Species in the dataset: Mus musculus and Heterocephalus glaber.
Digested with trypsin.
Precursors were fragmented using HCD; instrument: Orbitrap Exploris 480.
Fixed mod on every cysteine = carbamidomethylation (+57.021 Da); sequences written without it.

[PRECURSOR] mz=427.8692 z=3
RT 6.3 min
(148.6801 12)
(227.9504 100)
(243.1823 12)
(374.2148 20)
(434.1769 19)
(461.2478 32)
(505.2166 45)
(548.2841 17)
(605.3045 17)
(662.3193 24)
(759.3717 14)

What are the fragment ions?
374.21 y3, 461.25 y4, 548.28 y5, 605.30 y6, 662.32 y7, 759.37 y8, 434.18 b4-H2O, 505.22 b5-H2O

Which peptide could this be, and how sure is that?
EQGHAPGGSSQAR
ID confidence: 0.99

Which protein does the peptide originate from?
Insulin-like growth factor 2 mRNA-binding protein 2 (IGF2BP2, A0A0P6K1U7, Heterocephalus glaber), residues 178 to 190 (not unique: other genes encoding it, 1).

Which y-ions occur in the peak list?
y3, y4, y5, y6, y7 and y8.

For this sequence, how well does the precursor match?
Since the calculated m/z is 427.8692, the error works out to 0.0 ppm.